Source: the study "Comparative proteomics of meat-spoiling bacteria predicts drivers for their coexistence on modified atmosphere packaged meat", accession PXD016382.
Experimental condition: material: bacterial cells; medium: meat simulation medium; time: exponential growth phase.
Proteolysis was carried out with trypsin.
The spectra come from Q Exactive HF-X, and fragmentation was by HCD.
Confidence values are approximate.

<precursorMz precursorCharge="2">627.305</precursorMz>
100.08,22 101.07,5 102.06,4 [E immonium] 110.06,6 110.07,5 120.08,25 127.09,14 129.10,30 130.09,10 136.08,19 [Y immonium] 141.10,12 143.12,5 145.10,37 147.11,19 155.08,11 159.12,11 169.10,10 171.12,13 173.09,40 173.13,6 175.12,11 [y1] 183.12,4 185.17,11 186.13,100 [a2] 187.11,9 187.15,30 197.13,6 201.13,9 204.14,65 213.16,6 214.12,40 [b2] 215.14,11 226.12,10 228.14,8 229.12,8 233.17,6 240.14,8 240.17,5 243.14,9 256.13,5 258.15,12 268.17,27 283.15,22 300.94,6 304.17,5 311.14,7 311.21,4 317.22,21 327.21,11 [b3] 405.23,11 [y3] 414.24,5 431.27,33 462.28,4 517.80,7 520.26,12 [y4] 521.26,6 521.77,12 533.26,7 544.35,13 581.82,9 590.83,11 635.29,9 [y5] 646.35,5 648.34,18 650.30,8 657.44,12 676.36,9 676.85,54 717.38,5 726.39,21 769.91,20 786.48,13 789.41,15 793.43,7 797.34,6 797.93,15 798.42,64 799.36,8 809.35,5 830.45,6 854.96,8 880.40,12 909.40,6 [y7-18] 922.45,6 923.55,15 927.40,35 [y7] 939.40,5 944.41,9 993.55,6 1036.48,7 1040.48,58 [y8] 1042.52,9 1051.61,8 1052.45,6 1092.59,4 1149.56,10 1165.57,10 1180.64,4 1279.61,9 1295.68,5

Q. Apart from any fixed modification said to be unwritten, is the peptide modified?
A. No, nothing to report.

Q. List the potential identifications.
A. NVLEYDDVMR (99%)
Further peaks fit a co-eluting peptide: ATIGSVGNEQHELINIGK, charge 3, m/z 627.34; its peaks: y1 147.11, b2 173.09, y2 204.14, y3 317.22, y4 431.27, y5 544.35, y6 657.44, y7 786.48, y9 1051.61, y10 1180.64